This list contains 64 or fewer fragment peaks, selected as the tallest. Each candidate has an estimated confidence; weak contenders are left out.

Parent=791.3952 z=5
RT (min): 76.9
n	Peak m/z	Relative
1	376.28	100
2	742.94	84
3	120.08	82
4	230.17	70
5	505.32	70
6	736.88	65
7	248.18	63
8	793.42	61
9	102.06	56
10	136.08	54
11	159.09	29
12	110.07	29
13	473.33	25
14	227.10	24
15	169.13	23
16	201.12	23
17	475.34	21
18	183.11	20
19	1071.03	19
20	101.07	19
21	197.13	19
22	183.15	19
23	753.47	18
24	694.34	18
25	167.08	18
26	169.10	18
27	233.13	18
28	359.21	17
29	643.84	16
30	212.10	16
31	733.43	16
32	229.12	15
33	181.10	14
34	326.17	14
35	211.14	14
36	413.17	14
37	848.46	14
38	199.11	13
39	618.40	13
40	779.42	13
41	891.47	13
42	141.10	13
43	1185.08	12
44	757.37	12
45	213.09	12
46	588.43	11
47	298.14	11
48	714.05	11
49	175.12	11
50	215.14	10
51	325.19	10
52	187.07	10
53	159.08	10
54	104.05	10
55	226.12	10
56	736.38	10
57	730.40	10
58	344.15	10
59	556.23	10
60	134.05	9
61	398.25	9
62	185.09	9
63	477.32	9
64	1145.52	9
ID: (tmt)-EPWDGK(tmt)DGELPVEDDIDLS(ph)DVELDDLEK(tmt) (0.90)
Calculated monoisotopic mass: 3951.9011 Da; Mass error: +9.7 ppm; Matched intensity: 41%; Bond coverage: 13 of 27; From protein: Protein disulfide-isomerase A6 (Pdia6, Q922R8); Protein positions: 410-437
Explained peaks: {"y1": 376.28, "intact tag": 230.17, "y2": 505.32, "b9 2+": 736.88, "b10 2+": 793.42, "imm(E)": 102.06, "imm(W)": 159.09, "b15 2+": 1071.03, "b1": 359.21, "b7 2+": 643.84, "y4": 733.43, "internal-PVE": 326.17, "y5": 848.46, "y3": 618.40, "b12 2+": 891.47, "b17 2+": 1185.08, "b4": 757.37, "internal-VED": 344.15, "internal-PVEDD": 556.23}

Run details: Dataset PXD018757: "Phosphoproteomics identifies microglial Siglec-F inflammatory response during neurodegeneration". Origin (species): Mus musculus. Recorded for this sample: method: TMT labelled, phosphopeptide enrichment, LC-MS/MS. The proteins underwent trypsin digestion. Peptide fragmentation: HCD.